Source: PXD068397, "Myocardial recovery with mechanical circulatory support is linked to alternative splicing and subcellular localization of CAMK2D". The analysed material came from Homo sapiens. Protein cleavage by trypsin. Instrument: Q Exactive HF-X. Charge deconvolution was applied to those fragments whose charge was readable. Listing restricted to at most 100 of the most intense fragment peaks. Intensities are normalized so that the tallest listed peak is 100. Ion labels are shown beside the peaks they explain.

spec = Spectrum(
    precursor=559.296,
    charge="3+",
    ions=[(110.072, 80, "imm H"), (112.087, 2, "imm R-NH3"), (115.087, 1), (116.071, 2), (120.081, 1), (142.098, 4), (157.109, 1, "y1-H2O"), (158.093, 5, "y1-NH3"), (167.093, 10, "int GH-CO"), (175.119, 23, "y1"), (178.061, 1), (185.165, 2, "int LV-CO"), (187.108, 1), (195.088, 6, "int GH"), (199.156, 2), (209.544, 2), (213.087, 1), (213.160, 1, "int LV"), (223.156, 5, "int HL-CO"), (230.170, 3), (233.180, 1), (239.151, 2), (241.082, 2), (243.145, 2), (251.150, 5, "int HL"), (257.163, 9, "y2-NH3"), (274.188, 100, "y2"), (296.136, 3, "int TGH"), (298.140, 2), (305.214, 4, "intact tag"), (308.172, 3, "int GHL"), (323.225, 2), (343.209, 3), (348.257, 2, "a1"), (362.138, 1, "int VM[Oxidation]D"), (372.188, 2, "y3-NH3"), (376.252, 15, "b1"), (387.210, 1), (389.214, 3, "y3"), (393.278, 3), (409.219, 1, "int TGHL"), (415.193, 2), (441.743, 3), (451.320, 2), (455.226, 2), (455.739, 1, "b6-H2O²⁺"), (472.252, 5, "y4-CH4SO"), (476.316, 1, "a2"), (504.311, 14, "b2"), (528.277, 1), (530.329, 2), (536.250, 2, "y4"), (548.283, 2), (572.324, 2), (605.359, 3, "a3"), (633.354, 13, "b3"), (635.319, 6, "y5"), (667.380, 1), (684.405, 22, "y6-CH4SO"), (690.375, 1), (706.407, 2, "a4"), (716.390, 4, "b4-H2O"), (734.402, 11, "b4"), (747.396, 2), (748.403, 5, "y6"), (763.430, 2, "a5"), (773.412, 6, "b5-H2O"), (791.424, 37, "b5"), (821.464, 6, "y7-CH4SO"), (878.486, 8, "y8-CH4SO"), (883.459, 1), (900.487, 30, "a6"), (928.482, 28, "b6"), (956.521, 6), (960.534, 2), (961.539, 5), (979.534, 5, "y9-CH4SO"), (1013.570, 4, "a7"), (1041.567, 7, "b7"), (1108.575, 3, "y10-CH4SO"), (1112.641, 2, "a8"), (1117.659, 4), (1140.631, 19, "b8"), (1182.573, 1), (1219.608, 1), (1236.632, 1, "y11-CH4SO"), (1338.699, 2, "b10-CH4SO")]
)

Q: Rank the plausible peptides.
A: [TMTpro]-AQETGHLVM[Oxidation]DVR (99%)

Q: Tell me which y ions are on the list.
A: y1, y2, y3, y4, y5 and y6.

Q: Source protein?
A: LIM domain only protein 7 (LMO7, Q8WWI1), residues 1111 to 1122.